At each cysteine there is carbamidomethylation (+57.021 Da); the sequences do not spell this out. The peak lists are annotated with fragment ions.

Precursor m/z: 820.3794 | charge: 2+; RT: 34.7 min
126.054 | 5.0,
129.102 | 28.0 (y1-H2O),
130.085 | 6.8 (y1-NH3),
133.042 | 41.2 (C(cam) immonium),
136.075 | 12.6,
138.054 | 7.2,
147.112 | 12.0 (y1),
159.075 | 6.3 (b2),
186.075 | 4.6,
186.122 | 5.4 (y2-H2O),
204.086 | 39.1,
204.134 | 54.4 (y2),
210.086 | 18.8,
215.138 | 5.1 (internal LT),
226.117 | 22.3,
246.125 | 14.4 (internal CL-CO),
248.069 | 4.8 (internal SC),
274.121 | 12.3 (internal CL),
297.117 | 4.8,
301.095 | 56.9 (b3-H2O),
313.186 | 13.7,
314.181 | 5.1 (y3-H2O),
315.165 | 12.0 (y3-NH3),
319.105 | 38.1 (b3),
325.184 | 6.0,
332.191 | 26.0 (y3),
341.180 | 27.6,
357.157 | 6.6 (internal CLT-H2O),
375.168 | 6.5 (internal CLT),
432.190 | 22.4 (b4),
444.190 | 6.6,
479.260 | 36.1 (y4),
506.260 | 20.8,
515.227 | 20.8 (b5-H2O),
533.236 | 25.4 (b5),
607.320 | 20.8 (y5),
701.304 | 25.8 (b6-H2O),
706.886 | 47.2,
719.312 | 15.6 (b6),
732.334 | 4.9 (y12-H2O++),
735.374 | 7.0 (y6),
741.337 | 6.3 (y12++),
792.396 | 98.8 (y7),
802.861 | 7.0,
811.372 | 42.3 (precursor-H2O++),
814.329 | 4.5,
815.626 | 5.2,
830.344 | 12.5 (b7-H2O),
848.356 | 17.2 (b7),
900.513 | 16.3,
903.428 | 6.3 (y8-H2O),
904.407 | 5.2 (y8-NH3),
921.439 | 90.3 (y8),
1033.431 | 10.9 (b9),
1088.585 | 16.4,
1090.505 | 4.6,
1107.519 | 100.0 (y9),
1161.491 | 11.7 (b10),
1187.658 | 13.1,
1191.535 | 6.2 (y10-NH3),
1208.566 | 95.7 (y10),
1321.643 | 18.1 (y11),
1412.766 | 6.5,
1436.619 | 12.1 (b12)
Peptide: ASCLTWEGQQFQGK
Chance of being right: 99%
Chemical formula: C71H106N20O23S
Calculated monoisotopic mass: 1638.7460 Da
Protein match: Nuclear transport factor 2 (NUTF2, P61970)
Measured neutral mass: 1638.744 Da
Residues whose order the peaks leave open: A1-S2

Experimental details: Source organism: Homo sapiens. The sample: material: urine. Fragmentation was carried out by HCD.